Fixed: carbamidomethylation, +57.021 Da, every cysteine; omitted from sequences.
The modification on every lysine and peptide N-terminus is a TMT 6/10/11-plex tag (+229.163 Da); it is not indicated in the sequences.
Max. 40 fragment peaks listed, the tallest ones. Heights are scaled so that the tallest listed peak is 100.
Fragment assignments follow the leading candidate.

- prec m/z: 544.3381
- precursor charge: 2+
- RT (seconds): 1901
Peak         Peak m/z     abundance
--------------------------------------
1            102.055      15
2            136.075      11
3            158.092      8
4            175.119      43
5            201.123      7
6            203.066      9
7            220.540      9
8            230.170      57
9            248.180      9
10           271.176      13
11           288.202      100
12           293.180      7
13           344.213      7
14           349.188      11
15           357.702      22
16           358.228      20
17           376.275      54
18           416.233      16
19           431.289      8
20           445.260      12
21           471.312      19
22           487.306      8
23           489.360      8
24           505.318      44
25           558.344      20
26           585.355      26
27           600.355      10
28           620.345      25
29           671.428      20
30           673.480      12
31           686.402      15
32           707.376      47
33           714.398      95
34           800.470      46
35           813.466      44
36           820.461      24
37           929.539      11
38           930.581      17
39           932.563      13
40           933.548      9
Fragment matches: 175.119 -> y1, 288.202 -> y2, 344.213 -> b1, 445.260 -> b2, 558.344 -> b3, 671.428 -> b4, 800.470 -> b5, 158.092 -> y1-NH3, 271.176 -> y2-NH3, 102.055 -> immonium E, 230.170 -> cleaved tag
First choice: NTILEIR
Confidence: very strong
Calculated monoisotopic mass: 1086.6600 Da; Bonds covered: 6 of 6; Neutral mass: 1086.662 Da; Residues whose order the peaks leave open: none
Apparently also in the isolation window: QINEVLSDEK (3+, m/z 544.98): 376.275 -> y1, 471.312 -> b2, 505.318 -> y2, 585.355 -> b3, 620.345 -> y3, 707.376 -> y4, 714.398 -> b4, 813.466 -> b5, 820.461 -> y5

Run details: Sample species: Oceanidesulfovibrio marinus. Experimental condition: run type: fraction series; strain: CS1; material: cells. Digest: trypsin. Spectra were acquired by HCD fragmentation; the instrument was Q Exactive Plus.